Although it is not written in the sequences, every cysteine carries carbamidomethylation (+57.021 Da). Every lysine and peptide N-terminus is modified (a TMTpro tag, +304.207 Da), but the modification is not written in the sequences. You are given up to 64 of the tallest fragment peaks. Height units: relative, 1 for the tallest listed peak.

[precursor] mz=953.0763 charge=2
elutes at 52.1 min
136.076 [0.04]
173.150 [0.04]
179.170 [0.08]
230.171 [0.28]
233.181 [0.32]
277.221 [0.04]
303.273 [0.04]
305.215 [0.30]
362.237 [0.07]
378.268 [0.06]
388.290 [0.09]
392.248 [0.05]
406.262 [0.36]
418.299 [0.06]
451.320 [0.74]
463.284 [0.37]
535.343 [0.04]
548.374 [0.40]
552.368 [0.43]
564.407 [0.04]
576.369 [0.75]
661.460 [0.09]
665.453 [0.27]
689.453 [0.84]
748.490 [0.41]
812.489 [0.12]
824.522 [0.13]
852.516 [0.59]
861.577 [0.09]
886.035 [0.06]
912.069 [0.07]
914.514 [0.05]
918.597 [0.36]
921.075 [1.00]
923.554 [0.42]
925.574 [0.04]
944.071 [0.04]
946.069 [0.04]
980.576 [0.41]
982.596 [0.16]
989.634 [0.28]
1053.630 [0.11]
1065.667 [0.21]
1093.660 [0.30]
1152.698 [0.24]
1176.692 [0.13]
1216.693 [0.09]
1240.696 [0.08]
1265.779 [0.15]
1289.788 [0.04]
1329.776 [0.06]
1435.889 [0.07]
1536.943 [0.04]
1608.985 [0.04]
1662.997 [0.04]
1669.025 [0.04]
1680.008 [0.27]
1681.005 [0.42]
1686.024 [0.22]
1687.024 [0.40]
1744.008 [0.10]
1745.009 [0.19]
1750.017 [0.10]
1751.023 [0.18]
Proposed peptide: TGILYAGIM(+15.99)LTK
Confidence: 99%
Also possible: none close
Mods: oxidation on M9; Formula: C75[13C]14H151N15[15N]4O23S; Bonds covered: 11 of 11; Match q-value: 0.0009; Protein: Trifunctional purine biosynthetic protein adenosine-3 (GART, P22102); Organism: Homo sapiens; Precursor neutral mass: 1904.138 Da; Specificity: one end was not made by the enzyme; Residues the ladder does not order: none
Labelled peaks:
136.076 [0.04] = immonium Y
173.150 [0.04] = n/a
179.170 [0.08] = n/a
230.171 [0.28] = n/a
233.181 [0.32] = n/a
277.221 [0.04] = n/a
303.273 [0.04] = n/a
305.215 [0.30] = cleaved tag
362.237 [0.07] = n/a
378.268 [0.06] = a1
388.290 [0.09] = n/a
392.248 [0.05] = n/a
406.262 [0.36] = b1
418.299 [0.06] = n/a
451.320 [0.74] = y1
463.284 [0.37] = b2
535.343 [0.04] = y2-NH3
548.374 [0.40] = a3
552.368 [0.43] = y2
564.407 [0.04] = n/a
576.369 [0.75] = b3
661.460 [0.09] = a4
665.453 [0.27] = y3
689.453 [0.84] = b4
748.490 [0.41] = y4-CH4SO
812.489 [0.12] = y4
824.522 [0.13] = a5
852.516 [0.59] = b5
861.577 [0.09] = y5-CH4SO
886.035 [0.06] = n/a
912.069 [0.07] = n/a
914.514 [0.05] = n/a
918.597 [0.36] = y6-CH4SO
921.075 [1.00] = precursor-CH4SO^2
923.554 [0.42] = b6
925.574 [0.04] = y5
944.071 [0.04] = precursor-H2O^2
946.069 [0.04] = n/a
980.576 [0.41] = b7
982.596 [0.16] = y6
989.634 [0.28] = y7-CH4SO
1053.630 [0.11] = y7
1065.667 [0.21] = a8
1093.660 [0.30] = b8
1152.698 [0.24] = y8-CH4SO
1176.692 [0.13] = b9-CH4SO
1216.693 [0.09] = y8
1240.696 [0.08] = b9
1265.779 [0.15] = y9-CH4SO
1289.788 [0.04] = b10-CH4SO
1329.776 [0.06] = y9
1435.889 [0.07] = y11-CH4SO
1536.943 [0.04] = n/a
1608.985 [0.04] = n/a
1662.997 [0.04] = n/a
1669.025 [0.04] = n/a
1680.008 [0.27] = n/a
1681.005 [0.42] = n/a
1686.024 [0.22] = n/a
1687.024 [0.40] = n/a
1744.008 [0.10] = n/a
1745.009 [0.19] = n/a
1750.017 [0.10] = n/a
1751.023 [0.18] = n/a

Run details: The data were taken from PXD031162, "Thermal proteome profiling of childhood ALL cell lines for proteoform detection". The sample comes from Homo sapiens. Conditions of this sample: material: cells; health: childhood B cell precursor acute lymphoblastic leukemia; extract: soluble protein after heat treatment; fraction: 56. The protease used was trypsin. Acquisition: HCD on Q Exactive HF.